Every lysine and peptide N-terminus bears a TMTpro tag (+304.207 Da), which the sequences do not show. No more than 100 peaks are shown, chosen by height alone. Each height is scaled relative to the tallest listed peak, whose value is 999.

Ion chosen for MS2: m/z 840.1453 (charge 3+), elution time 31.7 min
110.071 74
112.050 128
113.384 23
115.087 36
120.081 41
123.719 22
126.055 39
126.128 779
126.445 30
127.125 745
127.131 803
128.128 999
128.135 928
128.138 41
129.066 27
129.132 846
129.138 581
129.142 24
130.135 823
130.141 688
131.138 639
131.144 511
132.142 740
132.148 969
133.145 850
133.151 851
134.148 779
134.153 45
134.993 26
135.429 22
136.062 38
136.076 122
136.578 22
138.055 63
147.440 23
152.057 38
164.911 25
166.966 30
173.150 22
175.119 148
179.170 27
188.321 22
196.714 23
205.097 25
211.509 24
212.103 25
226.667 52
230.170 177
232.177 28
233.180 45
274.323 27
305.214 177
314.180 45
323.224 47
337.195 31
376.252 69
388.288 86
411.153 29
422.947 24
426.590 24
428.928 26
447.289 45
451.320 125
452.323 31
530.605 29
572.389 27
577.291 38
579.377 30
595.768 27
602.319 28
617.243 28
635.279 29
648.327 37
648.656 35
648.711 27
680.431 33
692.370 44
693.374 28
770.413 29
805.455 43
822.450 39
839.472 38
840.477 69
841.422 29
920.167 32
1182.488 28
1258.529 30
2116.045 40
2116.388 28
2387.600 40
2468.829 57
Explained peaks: 451.32 is y1, 579.38 is y3, 680.43 is y4, 376.25 is b1, 447.29 is b2, 692.37 is b4, 805.46 is b5, 305.21 is intact tag, 126.13 is tag reporter, 127.13 is tag reporter, 127.13 is tag reporter, 128.13 is tag reporter, 128.14 is tag reporter, 128.14 is tag reporter, 129.13 is tag reporter, 129.14 is tag reporter, 129.14 is tag reporter, 130.14 is tag reporter, 130.14 is tag reporter, 131.14 is tag reporter, 131.14 is tag reporter, 132.14 is tag reporter, 132.15 is tag reporter, 133.15 is tag reporter, 133.15 is tag reporter, 134.15 is tag reporter, 134.15 is tag reporter, 452.32 is y1 isotope, 693.37 is b4 isotope
Proposed peptide: AANMLQQSGSKNTGAK
Match probability: 0.90
Mods: only the fixed ones
Chemical formula: C88[13C]21H187N25[15N]6O33S
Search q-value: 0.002
Species: Homo sapiens
Observed mass: 2517.414 Da

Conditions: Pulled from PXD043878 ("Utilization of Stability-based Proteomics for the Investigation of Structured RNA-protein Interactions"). Sample: Homo sapiens. Sample conditions: strain: LNCaP; material: nuclear lysate. The protease here was trypsin. Tandem mass spectra were obtained on Orbitrap Exploris 480 by means of HCD fragmentation.